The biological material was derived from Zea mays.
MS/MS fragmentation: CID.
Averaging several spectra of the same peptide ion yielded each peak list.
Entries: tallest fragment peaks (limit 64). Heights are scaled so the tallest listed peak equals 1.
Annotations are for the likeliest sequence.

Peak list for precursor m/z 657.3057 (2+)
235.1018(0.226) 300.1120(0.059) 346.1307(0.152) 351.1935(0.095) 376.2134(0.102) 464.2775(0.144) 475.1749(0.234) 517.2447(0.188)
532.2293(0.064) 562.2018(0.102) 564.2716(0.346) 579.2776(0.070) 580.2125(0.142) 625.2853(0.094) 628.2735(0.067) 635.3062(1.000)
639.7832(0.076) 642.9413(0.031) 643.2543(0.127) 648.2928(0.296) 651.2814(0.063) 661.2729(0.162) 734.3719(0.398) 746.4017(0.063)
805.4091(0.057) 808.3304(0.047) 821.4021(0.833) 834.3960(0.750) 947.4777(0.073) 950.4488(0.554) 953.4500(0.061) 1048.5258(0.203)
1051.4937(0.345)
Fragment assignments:
376.2134: y4
564.2716: y6
635.3062: y7
734.3719: y8
821.4021: y9
950.4488: y10
1051.4937: y11
580.2125: b5
517.2447: y11-18^2
346.1307: b3-18
475.1749: b4-18
562.2018: b5-18
661.2729: b6-18
235.1018: a2
648.2928: precursor-18^2
Candidate: DFTESVAGMAASK
Reliability: 0.99
Explained intensity: 70%
Bond coverage: 7 of 12